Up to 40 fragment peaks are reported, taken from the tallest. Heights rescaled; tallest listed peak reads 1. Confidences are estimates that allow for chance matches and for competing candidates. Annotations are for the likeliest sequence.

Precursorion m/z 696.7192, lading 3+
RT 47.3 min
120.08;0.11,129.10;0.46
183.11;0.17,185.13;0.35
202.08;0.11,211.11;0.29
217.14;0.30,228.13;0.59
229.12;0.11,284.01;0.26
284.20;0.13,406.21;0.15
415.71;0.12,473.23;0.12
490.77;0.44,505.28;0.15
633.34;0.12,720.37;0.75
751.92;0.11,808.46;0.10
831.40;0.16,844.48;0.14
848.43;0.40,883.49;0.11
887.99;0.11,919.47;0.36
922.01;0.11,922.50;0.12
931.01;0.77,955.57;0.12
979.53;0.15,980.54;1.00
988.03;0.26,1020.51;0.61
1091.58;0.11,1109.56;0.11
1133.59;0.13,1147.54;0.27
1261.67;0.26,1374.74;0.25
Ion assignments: 931.01 -> y17 2+, 720.37 -> y6, 1020.51 -> y9, 228.13 -> b2, 129.10 -> y1-H2O, 848.43 -> y7, 919.47 -> y8, 185.13 -> internal-AI, 211.11 -> b2-NH3, 1261.67 -> y11, 988.03 -> y18 2+, 1374.74 -> y12, 831.40 -> y7-NH3, 406.21 -> y3, 979.53 -> y18-NH3 2+, 505.28 -> y4, 1133.59 -> y10, 955.57 -> b9, 415.71 -> y7-H2O 2+, 922.50 -> y17-NH3 2+, 633.34 -> y5, 473.23 -> b5, 922.01 -> y17-H2O 2+, 751.92 -> y13 2+, 202.08 -> internal-NS, 808.46 -> y14 2+
Putative peptide: INSSAIKLQLTAQSQVQMK, confident
Error: -2.4 ppm | Share of listed intensity explained: 68% | Taxon: Homo sapiens | Measured neutral mass: 2087.136 Da

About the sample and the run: The origin of the sample is Homo sapiens. Protein cleavage by trypsin. How were the ions fragmented? By HCD.